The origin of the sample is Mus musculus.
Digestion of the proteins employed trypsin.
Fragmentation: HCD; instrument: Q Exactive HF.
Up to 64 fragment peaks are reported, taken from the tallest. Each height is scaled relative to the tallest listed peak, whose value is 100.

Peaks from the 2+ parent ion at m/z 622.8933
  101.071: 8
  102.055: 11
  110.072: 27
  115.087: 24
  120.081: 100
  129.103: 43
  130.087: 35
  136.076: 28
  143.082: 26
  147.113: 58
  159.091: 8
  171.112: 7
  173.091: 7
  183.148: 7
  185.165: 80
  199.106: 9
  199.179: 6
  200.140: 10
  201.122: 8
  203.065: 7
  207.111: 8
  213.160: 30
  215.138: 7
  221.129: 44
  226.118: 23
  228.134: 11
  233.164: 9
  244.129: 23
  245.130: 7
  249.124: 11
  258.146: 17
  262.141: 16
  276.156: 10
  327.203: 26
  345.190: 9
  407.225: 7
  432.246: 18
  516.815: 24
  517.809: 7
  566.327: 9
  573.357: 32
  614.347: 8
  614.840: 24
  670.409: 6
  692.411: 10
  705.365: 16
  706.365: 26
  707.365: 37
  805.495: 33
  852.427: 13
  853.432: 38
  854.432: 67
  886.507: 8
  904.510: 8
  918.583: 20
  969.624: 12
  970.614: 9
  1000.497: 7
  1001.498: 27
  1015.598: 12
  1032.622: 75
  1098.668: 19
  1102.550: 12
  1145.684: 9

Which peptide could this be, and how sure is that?
VLNIIRFLEK
Estimated confidence: near certain, 99%

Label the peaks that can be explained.
120.081 [imm F], 185.165 [a(2)], 1032.622 [y(8)], 147.113 [y(1)], 129.103 [y(1)-H2O], 130.087 [y(1)-NH3], 805.495 [y(6)], 573.357 [y(9)++], 213.160 [b(2)], 327.203 [b(3)], 516.815 [y(8)++], 918.583 [y(7)], 1098.668 [b(9)], 258.146 [y(2)-H2O], 1015.598 [y(8)-NH3], 969.624 [b(8)], 228.134 [internal-LN], 102.055 [imm E], 276.156 [y(2)], 692.411 [y(5)], 200.140 [internal-LN-CO]

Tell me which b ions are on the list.
b2, b3, b8 and b9.

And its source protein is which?
Sodium/potassium-transporting ATPase subunit beta-1 (Atp1b1, P14094), residues 102 to 111.